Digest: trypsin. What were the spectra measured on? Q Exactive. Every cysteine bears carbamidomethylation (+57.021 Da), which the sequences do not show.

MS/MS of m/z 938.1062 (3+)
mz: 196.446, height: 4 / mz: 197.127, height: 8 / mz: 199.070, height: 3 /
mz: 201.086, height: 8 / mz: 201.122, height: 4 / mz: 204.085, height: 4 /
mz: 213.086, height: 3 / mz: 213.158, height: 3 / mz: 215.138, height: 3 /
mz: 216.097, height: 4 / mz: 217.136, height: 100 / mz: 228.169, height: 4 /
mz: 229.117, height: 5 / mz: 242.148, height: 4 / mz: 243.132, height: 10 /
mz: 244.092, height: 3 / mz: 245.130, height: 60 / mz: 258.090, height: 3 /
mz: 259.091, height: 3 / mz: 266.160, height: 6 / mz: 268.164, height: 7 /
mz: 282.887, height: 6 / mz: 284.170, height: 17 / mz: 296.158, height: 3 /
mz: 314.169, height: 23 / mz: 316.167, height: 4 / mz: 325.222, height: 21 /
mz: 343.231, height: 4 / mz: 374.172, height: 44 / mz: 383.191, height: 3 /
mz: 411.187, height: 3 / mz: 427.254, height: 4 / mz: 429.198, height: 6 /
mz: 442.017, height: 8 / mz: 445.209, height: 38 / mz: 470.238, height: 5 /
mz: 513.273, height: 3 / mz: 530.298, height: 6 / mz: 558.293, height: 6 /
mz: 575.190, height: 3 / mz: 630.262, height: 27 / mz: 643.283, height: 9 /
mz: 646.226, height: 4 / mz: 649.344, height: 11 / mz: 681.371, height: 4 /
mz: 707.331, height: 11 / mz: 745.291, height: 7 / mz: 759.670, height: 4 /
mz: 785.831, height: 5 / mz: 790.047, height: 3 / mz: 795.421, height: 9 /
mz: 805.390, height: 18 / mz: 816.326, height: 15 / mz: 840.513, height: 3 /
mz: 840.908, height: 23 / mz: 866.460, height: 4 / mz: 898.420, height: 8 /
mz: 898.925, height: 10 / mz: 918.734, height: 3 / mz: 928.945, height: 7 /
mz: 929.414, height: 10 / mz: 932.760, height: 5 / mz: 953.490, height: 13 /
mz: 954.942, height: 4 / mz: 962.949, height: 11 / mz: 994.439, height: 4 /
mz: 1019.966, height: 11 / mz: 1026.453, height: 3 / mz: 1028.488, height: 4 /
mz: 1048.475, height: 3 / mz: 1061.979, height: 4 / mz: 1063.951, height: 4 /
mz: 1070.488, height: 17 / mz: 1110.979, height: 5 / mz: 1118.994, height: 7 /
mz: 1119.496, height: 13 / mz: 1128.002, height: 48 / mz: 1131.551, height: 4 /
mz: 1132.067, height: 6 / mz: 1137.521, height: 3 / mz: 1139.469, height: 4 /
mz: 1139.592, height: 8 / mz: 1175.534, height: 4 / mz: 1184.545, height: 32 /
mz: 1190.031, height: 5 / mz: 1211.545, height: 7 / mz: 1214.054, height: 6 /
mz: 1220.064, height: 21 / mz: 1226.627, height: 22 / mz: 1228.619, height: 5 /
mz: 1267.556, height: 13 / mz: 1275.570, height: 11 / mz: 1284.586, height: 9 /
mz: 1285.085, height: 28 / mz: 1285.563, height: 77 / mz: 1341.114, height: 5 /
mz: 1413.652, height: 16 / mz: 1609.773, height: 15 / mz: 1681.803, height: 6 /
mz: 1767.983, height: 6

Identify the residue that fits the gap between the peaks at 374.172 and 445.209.
The gap is 71.037, which matches alanine (A), residue mass 71.037.

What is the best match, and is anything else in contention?
- MLEAIDTNEDAPVKPCVIADCGEHK | firm, 99%

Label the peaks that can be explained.
197.127 int. PV | 201.086 int. EA | 201.122 int. ID-CO | 213.158 int. VI | 215.138 int. LE-CO | 216.097 int. TN | 217.136 a2 | 228.169 int. VK | 229.117 int. ID | 243.132 int. LE | 244.092 int. NE | 245.130 b2 | 258.090 int. PC | 266.160 y2-H2O | 268.164 int. APV | 284.170 y2 | 296.158 int. LEA-H2O | 314.169 int. LEA | 325.222 int. PVK | 374.172 b3 | 383.191 int. DAPV | 427.254 int. LEAI | 429.198 int. EAID | 445.209 b4 | 470.238 y4 | 530.298 a5 | 558.293 b5 | 630.262 y5 | 643.283 y11^2 | 681.371 int. PVKPCV | 707.331 y12^2 | 745.291 y6 | 805.390 y14^2 | 816.326 y7 | 840.908 y15^2 | 898.420 y16^2 | 898.925 y16^2 M+1 | 929.414 y8 | 962.949 y17^2 | 1019.966 y18^2 | 1028.488 y9 | 1061.979 y19-NH3^2 | 1070.488 y19^2 | 1118.994 y20-H2O^2 | 1119.496 y20-NH3^2 | 1128.002 y20^2 | 1175.534 y21-H2O^2 | 1184.545 y21^2 | 1211.545 y22-NH3^2 | 1220.064 y22^2 | 1267.556 y11-H2O | 1275.570 y23-H2O^2 | 1284.586 y23^2 | 1285.563 y11 | 1341.114 y24^2 | 1413.652 y12 | 1609.773 y14

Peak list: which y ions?
y2, y4, y5, y6, y7, y8, y9, y11, y12, y14, y15, y16, y17, y18, y19, y20, y21, y22, y23 and y24.

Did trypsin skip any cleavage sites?
It has none.

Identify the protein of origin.
Peptidyl-prolyl cis-trans isomerase D (PPID, A0A671VPQ7), residues 161 to 185.

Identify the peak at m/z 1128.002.
The identity of the m/z 1128.002 peak is y20^2: the last 20 residues (DTNEDAPVKPCVIADCGEHK), charge 2+.